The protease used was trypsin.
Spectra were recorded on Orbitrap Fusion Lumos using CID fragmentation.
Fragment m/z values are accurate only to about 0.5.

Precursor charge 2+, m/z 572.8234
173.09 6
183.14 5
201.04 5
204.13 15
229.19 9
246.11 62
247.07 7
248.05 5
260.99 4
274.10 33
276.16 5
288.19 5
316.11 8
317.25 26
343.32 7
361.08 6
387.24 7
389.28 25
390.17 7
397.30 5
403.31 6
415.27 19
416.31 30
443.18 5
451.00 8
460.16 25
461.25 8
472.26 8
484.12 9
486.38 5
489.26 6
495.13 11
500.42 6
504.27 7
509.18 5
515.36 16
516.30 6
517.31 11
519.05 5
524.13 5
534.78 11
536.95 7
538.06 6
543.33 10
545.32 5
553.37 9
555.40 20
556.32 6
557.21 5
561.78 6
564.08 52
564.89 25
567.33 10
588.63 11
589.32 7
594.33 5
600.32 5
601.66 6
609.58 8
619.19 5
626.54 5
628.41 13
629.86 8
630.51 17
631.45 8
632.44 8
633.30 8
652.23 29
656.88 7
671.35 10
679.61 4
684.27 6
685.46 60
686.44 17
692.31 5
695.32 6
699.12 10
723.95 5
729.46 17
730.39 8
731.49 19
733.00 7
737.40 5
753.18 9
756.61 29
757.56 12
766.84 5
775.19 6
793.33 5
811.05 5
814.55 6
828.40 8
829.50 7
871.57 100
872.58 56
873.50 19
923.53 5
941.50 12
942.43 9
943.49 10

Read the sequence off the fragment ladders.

From precursor m/z 572.8234 and charge 2+, the neutral mass comes to 1143.632 Da.

y series (read from the C-terminus; start 19.018, water plus a proton):
y2 204.13: +185.11 = a gap that fits A + N, or G + K/Q (order open)
y3 317.25: +113.12 = L/I
y4 416.31: +99.06 = V
y5 515.36: +99.05 = V
y6 628.41: +113.05 = L/I
y7 685.46: +57.05 = G
y8 756.61: +71.15 = A
y9 871.57: +114.96 = D
How far from the last y ion to MH+? 273.07 = a gap that fits C(+57.02) + L/I, or S + W (order open)

The b series goes from the N-terminus, and its starting value is a proton (1.007):
b2 274.10: +273.09 = a gap that fits C(+57.02) + L/I, or S + W (order open)
b3 389.28: +115.18 = D
b4 460.16: +70.88 = A
b5 517.31: +57.15 = G
b7 729.46: +212.15 = a gap that fits D + P, or L/I + V (order open)
b8 828.40: +98.94 = V
b9 941.50: +113.10 = L/I
Last b -> MH+ - H2O (whole peptide): 185.13 = a gap that fits A + N, or G + K/Q (order open)

These steps get as far as (273.09 Da)DAGLVVL(185.11 Da), leaving the gaps open. Mass does not tell L from I, so L stands for either.

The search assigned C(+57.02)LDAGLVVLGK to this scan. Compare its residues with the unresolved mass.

273.09: C(+57.02)L, 273.115 by calculation
185.11: GK, 185.116 by calculation
Peptide mass: 1143.632 Da (calculated).

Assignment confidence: 99%
Annotation:
204.13: y2
317.25: y3
416.31: y4
515.36: y5
628.41: y6
685.46: y7
756.61: y8
871.57: y9
274.10: b2
389.28: b3
460.16: b4
517.31: b5
729.46: b7
828.40: b8
941.50: b9
923.53: b9-H2O
246.11: a2
361.08: a3
489.26: a5
564.08: p-H2O(2+)
390.17: b3+i
461.25: b4+i
516.30: y5+i
686.44: y7+i
730.39: b7+i
757.56: y8+i
872.58: y9+i